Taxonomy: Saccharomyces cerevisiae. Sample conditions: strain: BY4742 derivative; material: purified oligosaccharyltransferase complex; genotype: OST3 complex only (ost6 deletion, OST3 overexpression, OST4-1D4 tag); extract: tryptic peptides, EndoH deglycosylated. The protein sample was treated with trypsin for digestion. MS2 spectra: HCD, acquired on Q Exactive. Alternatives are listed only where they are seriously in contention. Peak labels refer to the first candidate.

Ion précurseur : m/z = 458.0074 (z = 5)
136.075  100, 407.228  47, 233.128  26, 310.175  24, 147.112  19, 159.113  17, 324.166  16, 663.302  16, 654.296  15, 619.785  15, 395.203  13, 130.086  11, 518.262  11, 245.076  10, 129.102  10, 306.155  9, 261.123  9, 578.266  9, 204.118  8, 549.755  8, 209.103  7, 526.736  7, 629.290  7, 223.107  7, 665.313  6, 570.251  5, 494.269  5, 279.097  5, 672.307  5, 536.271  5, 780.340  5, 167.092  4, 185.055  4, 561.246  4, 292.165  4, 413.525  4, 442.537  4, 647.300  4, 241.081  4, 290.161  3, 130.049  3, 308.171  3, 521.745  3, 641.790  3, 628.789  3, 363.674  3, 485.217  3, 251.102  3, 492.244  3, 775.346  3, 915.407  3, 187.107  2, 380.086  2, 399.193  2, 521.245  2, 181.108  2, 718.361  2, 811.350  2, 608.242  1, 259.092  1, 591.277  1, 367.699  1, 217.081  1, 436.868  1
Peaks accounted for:
147.112: y1
310.175: y2
407.228: y3
204.118: y3^2
536.271: y4
665.313: y5
780.340: y6
187.107: b2
324.166: b3
395.203: b4
494.269: b5
718.361: b7
492.244: b9^2
549.755: b10^2
578.266: b11^2
628.789: b12^2
672.307: b13^2
811.350: b15^2
129.102: y1-18
130.086: y1-17
292.165: y2-18
518.262: y4-18
647.300: y5-18
306.155: b3-18
619.785: b12-18^2
663.302: b13-18^2
159.113: a2
181.108: HA-28 internal
209.103: HA internal
217.081: DE-28 internal
223.107: SY-28 internal
233.128: PY-28 internal
241.081: EE-18 internal
245.076: DE internal
251.102: SY internal
259.092: EE internal
261.123: PY internal
279.097: YD internal
308.171: VHA internal
136.075: Imm-Y
Peptide matches: {"SVHAVHSH[+57.0215]ADGTSYDEEPYK": 0.60, "SVHAVH[+57.0215]SHADGTSYDEEPYK": 0.10}
Positional isomers that this scan does not fully resolve.